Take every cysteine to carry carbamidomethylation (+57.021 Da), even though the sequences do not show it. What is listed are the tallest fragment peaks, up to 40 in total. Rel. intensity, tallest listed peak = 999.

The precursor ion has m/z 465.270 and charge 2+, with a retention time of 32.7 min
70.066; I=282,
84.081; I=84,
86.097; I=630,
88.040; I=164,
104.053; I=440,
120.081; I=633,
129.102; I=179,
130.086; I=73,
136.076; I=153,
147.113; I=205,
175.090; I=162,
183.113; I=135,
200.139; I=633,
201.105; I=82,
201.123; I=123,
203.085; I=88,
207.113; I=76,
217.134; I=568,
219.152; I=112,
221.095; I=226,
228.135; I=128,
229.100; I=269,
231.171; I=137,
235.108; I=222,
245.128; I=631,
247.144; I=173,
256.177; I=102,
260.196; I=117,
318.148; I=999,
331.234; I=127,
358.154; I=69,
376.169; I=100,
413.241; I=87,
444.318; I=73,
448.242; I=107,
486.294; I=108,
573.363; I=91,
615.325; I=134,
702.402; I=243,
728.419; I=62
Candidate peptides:
- NLEEIALK	high, 99%
Monoisotopic mass: 928.5229 Da
From protein: Adenosine kinase (PSYICH_LOCUS13323, A0A9P0GJP3)
Protein's organism: Psylliodes chrysocephalus
Observed mass: 928.525 Da
Peak assignments: imm K-17 = 84.081; imm L/I = 86.097; y1-18 = 129.102; y1-17 = 130.086; y1 = 147.113; a2 = 200.139; b2 = 228.135; y2 = 260.196; y3 = 331.234; y4 = 444.318; y5 = 573.363; y6 = 702.402

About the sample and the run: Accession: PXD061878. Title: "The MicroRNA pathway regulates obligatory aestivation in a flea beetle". Biological source: Psylliodes chrysocephalus. Proteolysis: trypsin. Run on Q Exactive, fragmented with HCD.